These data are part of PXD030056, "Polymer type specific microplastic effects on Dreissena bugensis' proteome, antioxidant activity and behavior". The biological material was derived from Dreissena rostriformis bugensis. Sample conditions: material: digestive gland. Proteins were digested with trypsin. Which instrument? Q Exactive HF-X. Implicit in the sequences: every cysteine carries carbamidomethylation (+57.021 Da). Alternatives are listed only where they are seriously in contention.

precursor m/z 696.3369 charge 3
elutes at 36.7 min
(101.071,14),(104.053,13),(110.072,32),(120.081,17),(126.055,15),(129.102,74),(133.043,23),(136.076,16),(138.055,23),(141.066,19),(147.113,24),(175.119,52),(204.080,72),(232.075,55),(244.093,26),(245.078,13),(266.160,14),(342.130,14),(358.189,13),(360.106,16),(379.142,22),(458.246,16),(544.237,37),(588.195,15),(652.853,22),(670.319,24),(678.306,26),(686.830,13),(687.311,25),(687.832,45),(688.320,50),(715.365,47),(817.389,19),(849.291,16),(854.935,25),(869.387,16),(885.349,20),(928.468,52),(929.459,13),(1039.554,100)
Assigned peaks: 175.119 y1 +R; 715.365 y6; 358.189 y6^2+; 1039.554 y9 +PIN; 652.853 y11^2+ +HK; 854.935 y15^2+; 928.468 y16^2+ +F; 232.075 b2 +CA; 379.142 b3 +F; 686.830 b12^2+; 678.306 b12-NH3^2+; 133.043 a1; 204.080 a2; 266.160 HK internal; 110.072 immonium H; 120.081 immonium F
Best hit: CAFSTTDHKPINPGEKER, probability 0.90
Formula: C88H139N27O30S
Matched intensity: 51%
Backbone bonds with an ion: 6 of 17
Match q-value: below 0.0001